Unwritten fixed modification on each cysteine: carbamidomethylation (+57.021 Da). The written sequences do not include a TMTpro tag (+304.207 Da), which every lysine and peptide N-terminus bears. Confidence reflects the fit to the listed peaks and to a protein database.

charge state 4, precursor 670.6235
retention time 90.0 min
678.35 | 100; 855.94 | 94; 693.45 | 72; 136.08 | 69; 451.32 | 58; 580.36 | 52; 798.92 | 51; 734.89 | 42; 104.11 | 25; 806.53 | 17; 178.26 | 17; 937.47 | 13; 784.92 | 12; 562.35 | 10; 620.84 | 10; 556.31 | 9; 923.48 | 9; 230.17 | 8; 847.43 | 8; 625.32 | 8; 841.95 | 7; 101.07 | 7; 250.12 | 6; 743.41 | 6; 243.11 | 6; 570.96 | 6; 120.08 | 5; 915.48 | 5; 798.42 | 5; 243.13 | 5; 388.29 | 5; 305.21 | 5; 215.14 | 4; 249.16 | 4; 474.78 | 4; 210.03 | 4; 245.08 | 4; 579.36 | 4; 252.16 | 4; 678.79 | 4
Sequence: YRGPGIYEDLQNYILEK
P(correct): 99%
Mods: only the fixed ones | Chemical formula: C111[13C]14H193N25[15N]4O35 | Mass error: +3.1 ppm | Bonds covered: 11 of 16 | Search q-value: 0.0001 | Source protein: Thioredoxin-related transmembrane protein 4 (Tmx4, Q8C0L0) | Observed mass: 2678.465 Da | Residues the ladder does not order: Y1-I6
Peaks accounted for: immonium Q = 101.07 | immonium Y = 136.08 | internal LE-CO = 215.14 | internal QN = 243.11 | internal LE = 243.13 | internal ED = 245.08 | cleaved tag = 305.21 | y1 = 451.32 | b6++ = 474.78 | b7++ = 556.31 | y2-H2O = 562.35 | y2 = 580.36 | b8++ = 620.84 | b9++ = 678.35 | y3 = 693.45 | b10++ = 734.89 | y10++ = 784.92 | b11++ = 798.92 | y4 = 806.53 | b12-NH3++ = 847.43 | b12++ = 855.94 | b13++ = 937.47

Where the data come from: Sample organism: Mus musculus. Experimental condition: material: heart. Protease: trypsin. Acquired on Orbitrap Fusion Lumos with HCD.